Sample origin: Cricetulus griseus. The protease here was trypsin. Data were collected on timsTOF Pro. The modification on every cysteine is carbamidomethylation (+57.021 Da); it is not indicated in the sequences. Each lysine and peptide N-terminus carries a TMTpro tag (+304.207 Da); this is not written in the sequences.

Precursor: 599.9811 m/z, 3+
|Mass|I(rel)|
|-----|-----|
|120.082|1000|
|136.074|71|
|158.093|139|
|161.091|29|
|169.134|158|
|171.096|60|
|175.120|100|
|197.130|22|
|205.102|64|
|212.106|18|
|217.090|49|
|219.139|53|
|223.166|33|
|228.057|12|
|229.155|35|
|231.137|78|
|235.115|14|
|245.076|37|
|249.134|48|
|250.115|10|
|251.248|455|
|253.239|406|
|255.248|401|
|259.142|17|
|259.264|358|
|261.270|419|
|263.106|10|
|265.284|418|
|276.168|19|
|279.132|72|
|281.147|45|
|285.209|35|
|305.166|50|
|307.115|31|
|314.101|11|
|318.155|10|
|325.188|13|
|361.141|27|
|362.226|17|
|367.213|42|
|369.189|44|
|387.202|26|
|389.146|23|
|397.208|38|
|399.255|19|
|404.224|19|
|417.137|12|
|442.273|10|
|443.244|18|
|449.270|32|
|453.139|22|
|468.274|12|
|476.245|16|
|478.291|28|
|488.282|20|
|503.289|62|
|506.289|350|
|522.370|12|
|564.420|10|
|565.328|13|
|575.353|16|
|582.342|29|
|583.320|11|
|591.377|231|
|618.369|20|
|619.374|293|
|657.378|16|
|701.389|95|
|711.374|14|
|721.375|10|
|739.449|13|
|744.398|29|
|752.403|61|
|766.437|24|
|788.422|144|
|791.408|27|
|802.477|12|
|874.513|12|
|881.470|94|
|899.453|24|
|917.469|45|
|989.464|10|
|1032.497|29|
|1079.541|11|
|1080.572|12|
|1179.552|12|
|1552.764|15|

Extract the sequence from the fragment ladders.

Charge 3+ and m/z 599.9811 put the neutral mass of the precursor at 1796.921 Da.

We read the y series from the C-terminus, starting from water plus a proton (19.018):
y1 175.120: +156.102 = R
y2 276.168: +101.048 = T
y3 404.224: +128.056 = Q
y4 503.289: +99.065 = V
y6 701.389: +198.100 = possibly P + T
y7 788.422: +87.033 = S
y8 917.469: +129.047 = E
y9 1032.497: +115.028 = D
y10 1179.552: +147.055 = F
Step from the final y ion to the whole peptide (MH+): 618.38 = an open gap

b ladder, read from the N-terminal end, beginning with a proton (1.007):
b2 449.270: +448.263 = possibly G + S, after taking off the terminal +304.21
b3 506.289: +57.019 = G
b4 619.374: +113.085 = L/I
b5 766.437: +147.063 = F
b6 881.470: +115.033 = D

Combined: <448.263>GLFDES<198.100>VQTR. These steps give only the mass of each gap. Each L may be isoleucine.

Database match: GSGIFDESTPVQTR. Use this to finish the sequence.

448.263 = (tmtpro)-GS (calculated 448.261)
198.100 = TP (calculated 198.100)
Whole peptide: calculated 1796.923 Da, measured 1796.921.

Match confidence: 99%
Ions assigned:
- immonium F, 120.082
- y1-NH3, 158.093
- y1, 175.120
- y2-NH3, 259.142
- y2, 276.168
- internal PVQ, 325.188
- y3-NH3, 387.202
- y3, 404.224
- b2, 449.270
- a3, 478.291
- b3-H2O, 488.282
- y4, 503.289
- b3, 506.289
- y5-H2O, 582.342
- y5-NH3, 583.320
- a4, 591.377
- b4, 619.374
- y6, 701.389
- b5, 766.437
- y7, 788.422
- b6, 881.470
- y8-H2O, 899.453
- y8, 917.469
- y9, 1032.497
- b8-H2O, 1079.541
- y10, 1179.552